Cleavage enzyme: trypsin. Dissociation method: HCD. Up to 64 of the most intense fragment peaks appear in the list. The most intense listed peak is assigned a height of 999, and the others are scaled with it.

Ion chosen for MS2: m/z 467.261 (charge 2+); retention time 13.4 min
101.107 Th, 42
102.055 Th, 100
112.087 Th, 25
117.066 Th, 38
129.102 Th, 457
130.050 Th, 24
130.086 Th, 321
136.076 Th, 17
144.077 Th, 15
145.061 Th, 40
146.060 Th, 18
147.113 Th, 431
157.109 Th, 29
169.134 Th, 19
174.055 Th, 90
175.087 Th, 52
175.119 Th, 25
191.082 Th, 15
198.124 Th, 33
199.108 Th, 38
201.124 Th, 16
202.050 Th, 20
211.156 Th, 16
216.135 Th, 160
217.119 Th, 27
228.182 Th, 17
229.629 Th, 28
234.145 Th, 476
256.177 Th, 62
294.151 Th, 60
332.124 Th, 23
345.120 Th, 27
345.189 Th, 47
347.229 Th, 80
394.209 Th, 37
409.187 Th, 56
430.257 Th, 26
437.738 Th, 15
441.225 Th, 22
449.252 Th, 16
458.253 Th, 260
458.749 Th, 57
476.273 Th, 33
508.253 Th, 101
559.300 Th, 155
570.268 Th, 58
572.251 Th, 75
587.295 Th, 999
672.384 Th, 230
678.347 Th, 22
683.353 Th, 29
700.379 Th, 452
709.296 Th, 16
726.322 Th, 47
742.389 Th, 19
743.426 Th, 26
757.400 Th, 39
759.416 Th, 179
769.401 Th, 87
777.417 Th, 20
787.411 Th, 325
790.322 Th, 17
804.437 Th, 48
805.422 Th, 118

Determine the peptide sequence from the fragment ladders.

A precursor at m/z 467.261 with charge 2+ means a neutral mass of 932.507 Da.

y ladder, read from the C-terminal end, beginning with water plus a proton (19.018):
y1 147.113: +128.095 = K
y2 234.145: +87.032 = S
y3 347.229: +113.084 = L/I
y4 476.273: +129.044 = E
y? 678.347: +202.074 = perhaps A + M, or D + S (order unknown)
y? 777.417: +99.070 = V
Gap from the last y ion to MH+: 156.10 = R

b series, read from the N-terminus, starting from a proton (1.007):
b2 256.177: +255.170 = perhaps R + V (order unknown)
b? 458.253: +202.076 = perhaps A + M, or D + S, or T + T (order unknown)
b? 587.295: +129.042 = E
b? 700.379: +113.084 = L/I
b? 787.411: +87.032 = S
Between the last b ion and the whole peptide (MH+ - H2O): 128.09 = K

What the steps support is RV[202.076]ELSK; they leave the rest open. Any L could be I.

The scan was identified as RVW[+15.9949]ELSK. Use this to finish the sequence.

W[+15.9949] weighs 202.074, for the gap of 202.076.
Calculated mass 932.508 Da; observed 932.507 Da.

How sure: 0.90
Ions assigned:
m/z 147.113: y1
m/z 234.145: y2
m/z 347.229: y3
m/z 476.273: y4
m/z 678.347: y5
m/z 777.417: y6
m/z 256.177: b2
m/z 458.253: b3
m/z 587.295: b4
m/z 294.151: b4^2
m/z 700.379: b5
m/z 787.411: b6
m/z 394.209: b6^2
m/z 129.102: y1-18
m/z 130.086: y1-17
m/z 216.135: y2-18
m/z 217.119: y2-17
m/z 441.225: b3-17
m/z 570.268: b4-17
m/z 683.353: b5-17
m/z 769.401: b6-18
m/z 228.182: a2
m/z 430.257: a3
m/z 559.300: a4
m/z 672.384: a5
m/z 759.416: a6
m/z 458.749: precursor-17^2
m/z 201.124: internal-LS
m/z 332.124: internal-W[+15.9949]E
m/z 101.107: imm. K
m/z 102.055: imm. E
m/z 112.087: imm. R-17